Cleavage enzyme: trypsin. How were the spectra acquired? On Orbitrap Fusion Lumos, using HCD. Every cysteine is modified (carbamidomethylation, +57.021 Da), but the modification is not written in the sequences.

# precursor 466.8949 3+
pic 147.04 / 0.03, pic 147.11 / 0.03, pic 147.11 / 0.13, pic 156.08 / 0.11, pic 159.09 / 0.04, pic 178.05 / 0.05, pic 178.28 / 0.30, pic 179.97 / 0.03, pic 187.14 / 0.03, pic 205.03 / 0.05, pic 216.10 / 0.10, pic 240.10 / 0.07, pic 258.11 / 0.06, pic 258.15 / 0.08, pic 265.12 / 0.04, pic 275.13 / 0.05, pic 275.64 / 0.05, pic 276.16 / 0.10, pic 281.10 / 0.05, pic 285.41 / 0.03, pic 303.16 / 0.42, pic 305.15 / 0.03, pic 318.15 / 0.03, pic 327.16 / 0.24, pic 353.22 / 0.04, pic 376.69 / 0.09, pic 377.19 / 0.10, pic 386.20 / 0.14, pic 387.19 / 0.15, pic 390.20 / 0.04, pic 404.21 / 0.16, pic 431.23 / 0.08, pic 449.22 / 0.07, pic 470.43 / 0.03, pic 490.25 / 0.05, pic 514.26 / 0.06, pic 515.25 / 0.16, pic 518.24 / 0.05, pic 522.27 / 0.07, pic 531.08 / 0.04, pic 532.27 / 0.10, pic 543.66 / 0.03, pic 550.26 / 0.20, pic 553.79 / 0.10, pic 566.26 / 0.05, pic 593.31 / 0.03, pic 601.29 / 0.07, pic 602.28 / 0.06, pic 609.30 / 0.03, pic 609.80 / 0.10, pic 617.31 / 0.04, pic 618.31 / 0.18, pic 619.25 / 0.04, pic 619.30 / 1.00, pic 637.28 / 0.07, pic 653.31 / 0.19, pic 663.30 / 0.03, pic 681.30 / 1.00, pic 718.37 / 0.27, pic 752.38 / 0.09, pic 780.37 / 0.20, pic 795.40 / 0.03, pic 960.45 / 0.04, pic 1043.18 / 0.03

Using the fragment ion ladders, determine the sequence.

Precursor: m/z 466.8949; charge: 3+; neutral mass: 1397.663 Da.

y-ion series, C-terminus onward, starting at 19.018 (water plus a proton):
y1 147.11: +128.09 = K
y2 276.16: +129.05 = E
y3 404.21: +128.05 = Q
y4 532.27: +128.06 = Q
y5 619.30: +87.03 = S
y6 718.37: +99.07 = V
From the last y ion to the intact peptide (MH+): 680.30 = a stretch that the mass alone does not identify

From a start of one proton (1.007), the b ions read from the N-terminal end:
b? 449.22: +448.21 = a stretch that the mass alone does not identify
b? 550.26: +101.04 = T
b? 681.30: +131.04 = M
b? 780.37: +99.07 = V

These singly charged ions give only part of the sequence: [gap 448.21]TMVSQQEK.

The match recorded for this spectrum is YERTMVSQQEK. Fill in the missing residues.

- YER: calculated 448.207, observed 448.21
Total: 1397.661 Da calculated, 1397.663 Da from the precursor.

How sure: 0.99
Matched peaks:
y1	147.11
SQ internal	216.10
QE-H2O internal	240.10
QE internal	258.11
y2-H2O	258.15
a2	265.12
b4++	275.64
y2	276.16
y3-H2O	386.20
y3-NH3	387.19
y3	404.21
b3	449.22
y4-H2O	514.26
y4-NH3	515.25
ERTM internal	518.24
a4	522.27
y4	532.27
b4	550.26
y9++	553.79
y5-H2O	601.29
y5-NH3	602.28
y10-H2O++	609.30
y10-NH3++	609.80
y10++	618.31
y5	619.30
a5	653.31
b5-H2O	663.30
b5	681.30
y6	718.37
a6	752.38
b6	780.37